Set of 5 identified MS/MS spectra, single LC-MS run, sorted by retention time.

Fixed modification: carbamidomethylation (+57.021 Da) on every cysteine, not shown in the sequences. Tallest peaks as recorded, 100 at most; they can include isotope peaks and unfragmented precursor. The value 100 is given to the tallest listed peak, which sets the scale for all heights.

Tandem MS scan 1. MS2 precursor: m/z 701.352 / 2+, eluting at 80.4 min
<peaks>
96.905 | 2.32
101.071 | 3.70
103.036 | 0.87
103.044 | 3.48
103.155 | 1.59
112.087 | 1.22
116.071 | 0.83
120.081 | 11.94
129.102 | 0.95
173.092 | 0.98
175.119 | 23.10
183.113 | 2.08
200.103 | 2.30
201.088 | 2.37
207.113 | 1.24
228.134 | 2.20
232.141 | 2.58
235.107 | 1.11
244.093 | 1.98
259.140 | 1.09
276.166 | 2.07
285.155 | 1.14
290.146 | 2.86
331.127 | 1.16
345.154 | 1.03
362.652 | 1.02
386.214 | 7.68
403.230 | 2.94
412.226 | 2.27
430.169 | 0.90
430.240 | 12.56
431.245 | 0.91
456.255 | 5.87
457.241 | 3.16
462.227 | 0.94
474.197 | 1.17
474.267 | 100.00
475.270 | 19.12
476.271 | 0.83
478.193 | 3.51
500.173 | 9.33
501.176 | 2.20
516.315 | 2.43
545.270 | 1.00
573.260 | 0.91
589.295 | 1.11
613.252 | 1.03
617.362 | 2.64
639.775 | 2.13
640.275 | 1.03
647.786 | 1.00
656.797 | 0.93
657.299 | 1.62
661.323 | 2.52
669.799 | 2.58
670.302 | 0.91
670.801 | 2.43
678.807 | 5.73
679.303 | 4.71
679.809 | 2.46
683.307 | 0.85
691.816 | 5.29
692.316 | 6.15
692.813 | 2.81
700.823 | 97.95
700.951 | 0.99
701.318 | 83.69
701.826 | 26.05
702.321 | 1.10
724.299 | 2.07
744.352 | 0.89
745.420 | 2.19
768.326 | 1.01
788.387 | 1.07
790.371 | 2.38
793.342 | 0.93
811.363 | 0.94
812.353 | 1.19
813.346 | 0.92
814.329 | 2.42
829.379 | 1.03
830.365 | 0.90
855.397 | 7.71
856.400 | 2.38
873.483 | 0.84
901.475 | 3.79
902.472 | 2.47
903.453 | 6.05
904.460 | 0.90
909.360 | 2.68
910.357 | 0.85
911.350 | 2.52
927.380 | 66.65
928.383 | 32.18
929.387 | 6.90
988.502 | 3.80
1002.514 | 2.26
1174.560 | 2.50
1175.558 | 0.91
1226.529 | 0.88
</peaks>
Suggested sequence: AEAQVLEAEASQR
Conf.: probable
Other possibilities: none
Modifications: none
Cleavages seen: 6 of 12
Measured neutral mass: 1400.689 Da
Residues whose order the peaks leave open: A1-E2, A3-Q4, A8-Q12
Matched peaks: 175.119 -> y1, 661.323 -> y6, 790.371 -> y7, 903.453 -> y8, 1002.514 -> y9, 201.088 -> b2, 573.260 -> y5-NH3, 173.092 -> a2, 101.071 -> Q immonium, 112.087 -> R-NH3 immonium, 904.460 -> y8 iso1

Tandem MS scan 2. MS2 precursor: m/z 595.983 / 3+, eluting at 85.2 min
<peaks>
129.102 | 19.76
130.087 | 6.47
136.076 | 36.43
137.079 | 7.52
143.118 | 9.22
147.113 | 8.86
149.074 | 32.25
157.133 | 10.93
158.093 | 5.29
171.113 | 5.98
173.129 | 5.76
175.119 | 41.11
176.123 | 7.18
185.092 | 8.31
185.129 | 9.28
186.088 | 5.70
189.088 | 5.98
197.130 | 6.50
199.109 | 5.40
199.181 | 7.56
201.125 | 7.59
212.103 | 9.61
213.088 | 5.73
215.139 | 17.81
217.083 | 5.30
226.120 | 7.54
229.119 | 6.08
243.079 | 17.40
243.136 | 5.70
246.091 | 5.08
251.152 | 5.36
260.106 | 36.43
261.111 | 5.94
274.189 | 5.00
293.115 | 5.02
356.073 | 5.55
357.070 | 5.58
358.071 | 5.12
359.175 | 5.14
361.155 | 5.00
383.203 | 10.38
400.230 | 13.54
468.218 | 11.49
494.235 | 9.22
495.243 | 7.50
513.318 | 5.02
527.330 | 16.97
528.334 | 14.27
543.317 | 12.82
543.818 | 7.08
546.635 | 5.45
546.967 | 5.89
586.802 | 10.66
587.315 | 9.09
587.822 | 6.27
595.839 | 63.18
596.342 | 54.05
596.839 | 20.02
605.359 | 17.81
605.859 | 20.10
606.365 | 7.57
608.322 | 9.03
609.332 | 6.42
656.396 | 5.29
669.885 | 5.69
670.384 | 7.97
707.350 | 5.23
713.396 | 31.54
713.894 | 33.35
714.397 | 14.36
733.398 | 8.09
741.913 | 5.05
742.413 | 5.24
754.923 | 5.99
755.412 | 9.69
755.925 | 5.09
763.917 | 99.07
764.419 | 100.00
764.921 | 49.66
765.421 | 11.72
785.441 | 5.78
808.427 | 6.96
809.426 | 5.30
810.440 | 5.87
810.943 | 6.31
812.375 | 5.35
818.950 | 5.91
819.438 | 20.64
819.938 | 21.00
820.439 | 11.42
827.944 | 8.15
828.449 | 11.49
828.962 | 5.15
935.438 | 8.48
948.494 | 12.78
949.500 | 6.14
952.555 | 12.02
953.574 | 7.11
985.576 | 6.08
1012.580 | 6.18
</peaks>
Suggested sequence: MQTSETRPQLTLPQR
Conf.: secure
Other possibilities: none
Modifications: none
Cleavages seen: 10 of 14
Measured neutral mass: 1784.927 Da
Residues whose order the peaks leave open: T6-R7, P8-L10, P13-Q14
Matched peaks: 175.119 -> y1, 400.230 -> y3, 513.318 -> y4, 952.555 -> y8, 605.359 -> y10^2, 669.885 -> y11^2, 713.396 -> y12^2, 763.917 -> y13^2, 827.944 -> y14^2, 260.106 -> b2, 361.155 -> b3, 586.802 -> b10^2, 158.093 -> y1-NH3, 383.203 -> y3-NH3, 754.923 -> y13-H2O^2, 755.412 -> y13-NH3^2, 818.950 -> y14-H2O^2, 819.438 -> y14-NH3^2, 243.079 -> b2-NH3, 176.123 -> y1 iso1, 261.111 -> b2 iso1, 605.859 -> y10^2 iso1, 606.365 -> y10^2 iso2, 670.384 -> y11^2 iso1, 713.894 -> y12^2 iso1, 714.397 -> y12^2 iso2, 764.419 -> y13^2 iso1, 764.921 -> y13^2 iso2, 765.421 -> y13^2 iso3, 819.938 -> y14-NH3^2 iso1, 820.439 -> y14-NH3^2 iso2, 828.449 -> y14^2 iso1

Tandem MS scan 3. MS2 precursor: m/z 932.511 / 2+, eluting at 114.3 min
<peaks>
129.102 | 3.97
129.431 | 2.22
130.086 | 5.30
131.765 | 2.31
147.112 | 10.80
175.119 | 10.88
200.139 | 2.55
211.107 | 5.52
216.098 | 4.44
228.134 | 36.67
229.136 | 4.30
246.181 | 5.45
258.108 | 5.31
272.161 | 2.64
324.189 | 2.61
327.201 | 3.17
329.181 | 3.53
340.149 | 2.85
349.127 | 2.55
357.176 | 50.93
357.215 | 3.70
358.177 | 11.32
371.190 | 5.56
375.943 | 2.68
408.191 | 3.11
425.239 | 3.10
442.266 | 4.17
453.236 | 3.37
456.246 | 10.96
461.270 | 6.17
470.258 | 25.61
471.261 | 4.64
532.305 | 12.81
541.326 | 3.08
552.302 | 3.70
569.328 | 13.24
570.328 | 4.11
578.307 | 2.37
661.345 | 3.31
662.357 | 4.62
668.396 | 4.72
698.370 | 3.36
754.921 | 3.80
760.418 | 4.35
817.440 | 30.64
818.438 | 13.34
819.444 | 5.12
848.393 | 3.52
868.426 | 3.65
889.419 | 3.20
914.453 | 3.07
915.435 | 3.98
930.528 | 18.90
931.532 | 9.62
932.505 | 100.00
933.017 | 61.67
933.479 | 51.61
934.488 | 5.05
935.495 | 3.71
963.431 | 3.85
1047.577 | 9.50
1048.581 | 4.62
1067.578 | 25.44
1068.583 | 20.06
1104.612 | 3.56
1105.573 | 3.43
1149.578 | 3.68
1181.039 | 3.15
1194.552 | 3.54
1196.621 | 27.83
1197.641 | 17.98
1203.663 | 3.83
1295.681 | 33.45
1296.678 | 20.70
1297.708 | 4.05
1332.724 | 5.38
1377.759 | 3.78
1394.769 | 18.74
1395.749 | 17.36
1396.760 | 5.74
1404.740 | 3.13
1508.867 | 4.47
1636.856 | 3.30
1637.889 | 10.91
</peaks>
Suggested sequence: VQEIVVEHLGVEASQVK
Conf.: secure
Other possibilities: none
Modifications: none
Cleavages seen: 14 of 16
Measured neutral mass: 1863.007 Da
Residues whose order the peaks leave open: V1-Q2, S14-Q15
Matched peaks: 147.112 -> y1, 246.181 -> y2, 461.270 -> y4, 532.305 -> y5, 661.345 -> y6, 760.418 -> y7, 817.440 -> y8, 930.528 -> y9, 1067.578 -> y10, 1196.621 -> y11, 1295.681 -> y12, 1394.769 -> y13, 228.134 -> b2, 357.176 -> b3, 470.258 -> b4, 569.328 -> b5, 668.396 -> b6, 1047.577 -> b9, 1104.612 -> b10, 1203.663 -> b11, 1332.724 -> b12, 129.102 -> y1-H2O, 130.086 -> y1-NH3, 357.215 -> y3-NH3, 211.107 -> b2-NH3, 340.149 -> b3-NH3, 453.236 -> b4-NH3, 552.302 -> b5-NH3, 200.139 -> a2, 329.181 -> a3, 442.266 -> a4, 932.505 -> prec^2, 216.098 -> internal-SQ, 258.108 -> internal-QE, 371.190 -> internal-QEI, 229.136 -> b2 iso1, 358.177 -> b3 iso1, 471.261 -> b4 iso1, 570.328 -> b5 iso1, 818.438 -> y8 iso1, 819.444 -> y8 iso2, 931.532 -> y9 iso1, 1048.581 -> b9 iso1, 1068.583 -> y10 iso1, 1296.678 -> y12 iso1

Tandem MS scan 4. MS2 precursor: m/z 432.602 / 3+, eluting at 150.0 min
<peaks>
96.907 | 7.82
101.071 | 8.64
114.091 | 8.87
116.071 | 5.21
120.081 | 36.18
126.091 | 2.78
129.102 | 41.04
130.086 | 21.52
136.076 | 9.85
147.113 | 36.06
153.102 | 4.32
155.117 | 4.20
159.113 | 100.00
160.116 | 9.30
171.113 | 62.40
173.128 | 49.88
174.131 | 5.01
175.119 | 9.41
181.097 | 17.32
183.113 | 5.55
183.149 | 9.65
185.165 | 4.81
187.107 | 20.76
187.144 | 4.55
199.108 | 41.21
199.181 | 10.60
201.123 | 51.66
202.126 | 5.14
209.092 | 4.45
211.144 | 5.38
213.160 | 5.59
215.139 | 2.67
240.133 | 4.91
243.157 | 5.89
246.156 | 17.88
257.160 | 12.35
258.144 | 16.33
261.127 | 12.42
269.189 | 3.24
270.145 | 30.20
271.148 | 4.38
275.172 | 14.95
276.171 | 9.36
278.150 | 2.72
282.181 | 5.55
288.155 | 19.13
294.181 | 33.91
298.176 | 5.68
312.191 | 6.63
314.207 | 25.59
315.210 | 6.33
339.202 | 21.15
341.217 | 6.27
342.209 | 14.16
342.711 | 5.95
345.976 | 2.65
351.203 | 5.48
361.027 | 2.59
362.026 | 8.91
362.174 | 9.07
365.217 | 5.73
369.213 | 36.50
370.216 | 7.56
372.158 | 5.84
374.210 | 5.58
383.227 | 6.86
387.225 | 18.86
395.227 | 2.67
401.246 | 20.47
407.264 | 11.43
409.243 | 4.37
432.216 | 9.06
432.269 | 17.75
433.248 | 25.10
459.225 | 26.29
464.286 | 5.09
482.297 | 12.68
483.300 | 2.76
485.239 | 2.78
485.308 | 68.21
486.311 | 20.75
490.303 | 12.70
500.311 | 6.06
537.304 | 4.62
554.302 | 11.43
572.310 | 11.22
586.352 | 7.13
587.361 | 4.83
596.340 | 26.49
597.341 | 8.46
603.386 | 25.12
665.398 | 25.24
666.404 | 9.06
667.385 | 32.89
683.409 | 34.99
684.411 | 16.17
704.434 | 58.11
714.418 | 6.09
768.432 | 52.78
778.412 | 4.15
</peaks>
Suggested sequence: SVTVLIPTPLQK
Conf.: secure
Other possibilities: none
Modifications: none
Cleavages seen: 9 of 11
Measured neutral mass: 1294.784 Da
Residues whose order the peaks leave open: S1-V2, P9-L10
Matched peaks: 147.113 -> y1, 275.172 -> y2, 485.308 -> y4, 243.157 -> y4^2, 586.352 -> y5, 683.409 -> y6, 342.209 -> y6^2, 187.107 -> b2, 288.155 -> b3, 387.225 -> b4, 500.311 -> b5, 129.102 -> y1-H2O, 130.086 -> y1-NH3, 257.160 -> y2-H2O, 258.144 -> y2-NH3, 665.398 -> y6-H2O, 270.145 -> b3-H2O, 369.213 -> b4-H2O, 482.297 -> b5-H2O, 159.113 -> a2, 294.181 -> internal-IPT-H2O, 312.191 -> internal-IPT, 314.207 -> internal-TVL, 339.202 -> internal-PLQ, 409.243 -> internal-IPTP, 537.304 -> internal-PTPLQ, 101.071 -> Q immonium, 160.116 -> a2 iso1, 271.148 -> b3-H2O iso1, 315.210 -> internal-TVL iso1, 342.711 -> y6^2 iso1, 370.216 -> b4-H2O iso1, 483.300 -> b5-H2O iso1, 486.311 -> y4 iso1, 587.361 -> y5 iso1, 666.404 -> y6-H2O iso1, 684.411 -> y6 iso1

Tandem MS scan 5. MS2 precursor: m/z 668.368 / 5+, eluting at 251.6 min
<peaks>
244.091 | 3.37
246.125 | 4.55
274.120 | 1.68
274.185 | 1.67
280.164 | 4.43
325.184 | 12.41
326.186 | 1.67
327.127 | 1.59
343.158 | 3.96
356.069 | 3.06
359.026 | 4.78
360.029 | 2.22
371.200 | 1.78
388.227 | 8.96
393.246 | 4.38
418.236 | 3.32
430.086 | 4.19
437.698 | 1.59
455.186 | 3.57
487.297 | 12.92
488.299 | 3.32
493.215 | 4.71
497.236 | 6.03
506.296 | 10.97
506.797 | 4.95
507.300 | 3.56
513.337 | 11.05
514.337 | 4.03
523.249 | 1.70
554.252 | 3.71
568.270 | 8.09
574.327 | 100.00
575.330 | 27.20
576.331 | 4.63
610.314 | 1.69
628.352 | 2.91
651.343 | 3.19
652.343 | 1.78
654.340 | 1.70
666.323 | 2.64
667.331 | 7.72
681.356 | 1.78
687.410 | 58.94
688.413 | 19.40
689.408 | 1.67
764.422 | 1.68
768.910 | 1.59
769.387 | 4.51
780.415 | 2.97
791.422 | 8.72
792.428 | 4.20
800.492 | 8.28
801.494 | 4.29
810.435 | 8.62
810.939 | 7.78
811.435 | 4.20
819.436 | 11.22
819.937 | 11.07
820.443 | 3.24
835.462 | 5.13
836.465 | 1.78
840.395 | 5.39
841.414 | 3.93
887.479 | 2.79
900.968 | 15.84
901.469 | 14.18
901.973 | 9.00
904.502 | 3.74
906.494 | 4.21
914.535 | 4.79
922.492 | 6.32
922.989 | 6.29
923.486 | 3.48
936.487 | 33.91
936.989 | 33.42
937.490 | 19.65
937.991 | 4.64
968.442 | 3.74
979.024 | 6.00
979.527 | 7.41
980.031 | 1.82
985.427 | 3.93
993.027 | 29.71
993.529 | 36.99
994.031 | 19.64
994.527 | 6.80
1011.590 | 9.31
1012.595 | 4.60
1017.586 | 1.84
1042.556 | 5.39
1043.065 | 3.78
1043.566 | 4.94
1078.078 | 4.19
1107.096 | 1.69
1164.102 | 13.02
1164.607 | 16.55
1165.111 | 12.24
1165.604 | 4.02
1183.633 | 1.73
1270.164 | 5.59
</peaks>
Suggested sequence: SLRDLSWFLRYVTYALVAGDPNIISVNVR
Conf.: secure
Other possibilities: none
Modifications: none
Cleavages seen: 15 of 28
Measured neutral mass: 3336.804 Da
Residues whose order the peaks leave open: S1-V12, G19-D20, V28-R29
Matched peaks: 274.185 -> y2, 388.227 -> y3, 487.297 -> y4, 574.327 -> y5, 687.410 -> y6, 800.492 -> y7, 914.535 -> y8, 1011.590 -> y9, 506.296 -> y9^2, 1183.633 -> y11, 768.910 -> b12^2, 819.436 -> b13^2, 900.968 -> b14^2, 936.487 -> b15^2, 993.027 -> b16^2, 1042.556 -> b17^2, 1078.078 -> b18^2, 1164.102 -> b20^2, 371.200 -> y3-NH3, 841.414 -> b7-NH3, 810.435 -> b13-H2O^2, 244.091 -> internal-AGD, 325.184 -> internal-PNI, 327.127 -> internal-DPN, 343.158 -> internal-VAGD, 326.186 -> internal-PNI iso1, 488.299 -> y4 iso1, 506.797 -> y9^2 iso1, 507.300 -> y9^2 iso2, 575.330 -> y5 iso1, 576.331 -> y5 iso2, 688.413 -> y6 iso1, 801.494 -> y7 iso1, 810.939 -> b13-H2O^2 iso1, 811.435 -> b13-H2O^2 iso2, 819.937 -> b13^2 iso1, 820.443 -> b13^2 iso2, 901.469 -> b14^2 iso1, 901.973 -> b14^2 iso2, 936.989 -> b15^2 iso1, 937.490 -> b15^2 iso2, 937.991 -> b15^2 iso3, 993.529 -> b16^2 iso1, 994.031 -> b16^2 iso2, 994.527 -> b16^2 iso3, 1012.595 -> y9 iso1, 1043.065 -> b17^2 iso1, 1043.566 -> b17^2 iso2, 1164.607 -> b20^2 iso1, 1165.111 -> b20^2 iso2, 1165.604 -> b20^2 iso3

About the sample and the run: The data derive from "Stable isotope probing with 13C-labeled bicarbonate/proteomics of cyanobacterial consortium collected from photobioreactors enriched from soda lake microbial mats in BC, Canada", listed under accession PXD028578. Stable isotope probing with 13C-bicarbonate combined with metaproteomics was used to follow carbon transfer from the cyanobacterium Candidatus Phormidium alkaliphilum to heterotrophic members of an alkaliphilic soda-lake consortium. Cultures from a stirred photobioreactor received 2% 13C bicarbonate under a 16:8 h light:dark cycle. Samples were taken initially and at the end of each day and night over two days. Cell pellets lysed in SDT buffer with bead beating and heating; FASP tryptic digestion; nanoLC on 50 cm PepMap C18 column, 260 min gradient, Q Exactive Plus Orbitrap; 13C/12C of peptides by Calis-p. The sample: organism: cyanobacterial consortium (Candidatus Phormidium alkaliphilum with heterotrophic bacteria); material: cell pellet; treatment: 13C-bicarbonate (2% 13C); setting: stirred photobioreactor, 16:8 h light:dark. Proteolytic enzyme: trypsin. Fragmentation type: HCD.